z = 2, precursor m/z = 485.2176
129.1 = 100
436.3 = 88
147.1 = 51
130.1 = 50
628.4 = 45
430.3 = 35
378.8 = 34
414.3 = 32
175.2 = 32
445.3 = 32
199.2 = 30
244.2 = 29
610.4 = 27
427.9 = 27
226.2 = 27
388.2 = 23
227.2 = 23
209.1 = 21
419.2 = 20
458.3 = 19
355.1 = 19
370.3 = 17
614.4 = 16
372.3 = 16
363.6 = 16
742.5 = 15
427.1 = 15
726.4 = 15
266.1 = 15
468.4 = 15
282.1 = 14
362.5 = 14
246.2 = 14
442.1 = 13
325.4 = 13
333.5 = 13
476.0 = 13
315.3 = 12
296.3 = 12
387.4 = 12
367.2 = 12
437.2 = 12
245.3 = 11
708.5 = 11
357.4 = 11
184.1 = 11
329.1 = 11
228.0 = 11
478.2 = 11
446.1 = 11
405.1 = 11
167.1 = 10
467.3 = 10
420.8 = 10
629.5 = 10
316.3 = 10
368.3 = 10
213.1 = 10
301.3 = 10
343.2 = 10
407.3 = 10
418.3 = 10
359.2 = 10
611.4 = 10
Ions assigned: 129.1 -> y1-H2O+, 147.1 -> y1+, 226.2 -> b2-H2O+, 244.2 -> b2+, 246.2 -> y2+, 355.1 -> b3-H2O+, 378.8 -> y7-H3PO4++, 427.9 -> y7++, 430.3 -> y4+, 436.3 -> precursor-H3PO4++, 628.4 -> y6-H3PO4+, 629.5 -> y6-H3PO4+ iso1, 726.4 -> y6+
Top hit: DKES[Phospho]PSVK - 0.70; or NEEGLT[Phospho]VK - 0.20
Neutral mass: 968.421 Da

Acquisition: This one is from Mus musculus. The mass spectrometer used for acquisition was Orbitrap Fusion Lumos. Fragments were measured at unit resolution, so match them within 0.5 m/z.